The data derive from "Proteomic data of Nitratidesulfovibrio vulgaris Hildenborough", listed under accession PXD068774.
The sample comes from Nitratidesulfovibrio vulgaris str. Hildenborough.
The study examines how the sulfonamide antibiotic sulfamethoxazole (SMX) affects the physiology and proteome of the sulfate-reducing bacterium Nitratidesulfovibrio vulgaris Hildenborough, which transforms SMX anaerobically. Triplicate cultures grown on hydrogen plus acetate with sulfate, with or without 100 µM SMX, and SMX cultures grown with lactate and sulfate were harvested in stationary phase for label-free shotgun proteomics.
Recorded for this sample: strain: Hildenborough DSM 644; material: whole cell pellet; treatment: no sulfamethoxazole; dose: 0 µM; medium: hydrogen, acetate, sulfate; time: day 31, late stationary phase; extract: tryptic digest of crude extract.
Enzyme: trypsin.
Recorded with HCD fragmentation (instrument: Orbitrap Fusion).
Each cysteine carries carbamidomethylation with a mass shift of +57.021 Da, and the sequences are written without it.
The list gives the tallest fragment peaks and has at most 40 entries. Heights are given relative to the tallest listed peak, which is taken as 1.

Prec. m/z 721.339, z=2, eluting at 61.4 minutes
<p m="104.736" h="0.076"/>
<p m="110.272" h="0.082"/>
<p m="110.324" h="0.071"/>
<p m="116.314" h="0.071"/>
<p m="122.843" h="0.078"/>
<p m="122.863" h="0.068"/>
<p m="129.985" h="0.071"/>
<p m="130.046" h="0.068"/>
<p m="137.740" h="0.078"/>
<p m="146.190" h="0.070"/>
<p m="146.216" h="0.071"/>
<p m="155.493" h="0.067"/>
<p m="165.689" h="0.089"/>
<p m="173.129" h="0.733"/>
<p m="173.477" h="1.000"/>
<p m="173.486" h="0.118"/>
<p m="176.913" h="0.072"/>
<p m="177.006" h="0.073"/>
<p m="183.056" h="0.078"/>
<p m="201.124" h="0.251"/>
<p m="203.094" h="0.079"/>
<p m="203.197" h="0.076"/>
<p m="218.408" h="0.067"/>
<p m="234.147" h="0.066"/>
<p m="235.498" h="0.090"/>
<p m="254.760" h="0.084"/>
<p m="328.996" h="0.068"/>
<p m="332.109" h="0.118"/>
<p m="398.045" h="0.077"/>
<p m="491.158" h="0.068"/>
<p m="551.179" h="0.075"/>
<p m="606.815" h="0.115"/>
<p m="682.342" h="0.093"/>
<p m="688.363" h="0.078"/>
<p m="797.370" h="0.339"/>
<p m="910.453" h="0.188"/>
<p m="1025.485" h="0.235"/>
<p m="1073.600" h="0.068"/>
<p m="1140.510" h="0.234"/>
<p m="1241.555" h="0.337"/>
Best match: SLTDDLDGYDLSK
Reliability: very high
Chemical formula: C61H96N14O26
Bond coverage: 7 of 12
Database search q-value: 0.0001
Protein: DNA-binding domain, excisionase family (DVU_3193, Q725M0)
Protein's organism: Nitratidesulfovibrio vulgaris
Residues whose order the peaks leave open: S1-L2, G8-L11, S12-K13
Assigned peaks: 234.147 = y2, 682.342 = y6, 797.370 = y7, 910.453 = y8, 1025.485 = y9, 1140.510 = y10, 1241.555 = y11, 201.124 = b2, 173.129 = a2, 332.109 = internal TDD